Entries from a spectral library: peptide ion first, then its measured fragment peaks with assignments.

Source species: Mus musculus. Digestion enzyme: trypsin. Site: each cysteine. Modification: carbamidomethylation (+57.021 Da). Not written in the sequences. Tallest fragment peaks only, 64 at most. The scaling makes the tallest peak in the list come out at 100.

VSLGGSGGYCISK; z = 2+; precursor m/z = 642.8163
-----
110.072 = 11
129.102 = 41 y1-H2O
136.075 = 6 immonium Y
141.102 = 6
144.081 = 100
147.113 = 7 y1
157.133 = 8
159.112 = 9 a2
167.081 = 6
170.059 = 12
171.092 = 58
173.129 = 17
175.119 = 12
182.060 = 11
184.075 = 9
187.108 = 15 b2
199.087 = 13
201.122 = 7
228.133 = 6
234.144 = 9 y2
244.092 = 14
251.150 = 8
252.171 = 36
255.146 = 11
272.173 = 20
280.165 = 35
282.181 = 6 b3-H2O
284.174 = 19
295.143 = 8
312.169 = 11
359.204 = 25
373.135 = 10
414.200 = 6
422.710 = 9
472.287 = 27
486.759 = 33
507.260 = 8 y4
543.300 = 7
543.802 = 8
570.799 = 7
571.304 = 8
586.231 = 7
601.329 = 23
632.373 = 6
634.322 = 11
712.362 = 7
727.343 = 5 y6
729.389 = 38
784.366 = 15 y7
802.479 = 6
844.415 = 88
859.496 = 19
871.402 = 11 y8
928.424 = 18 y9
953.462 = 6
972.511 = 42
984.514 = 6
985.440 = 60 y10
1084.584 = 7
1085.597 = 21
1098.530 = 12 y11
1123.575 = 8
1140.596 = 28
1185.549 = 6 y12
-----
Reliability: 0.99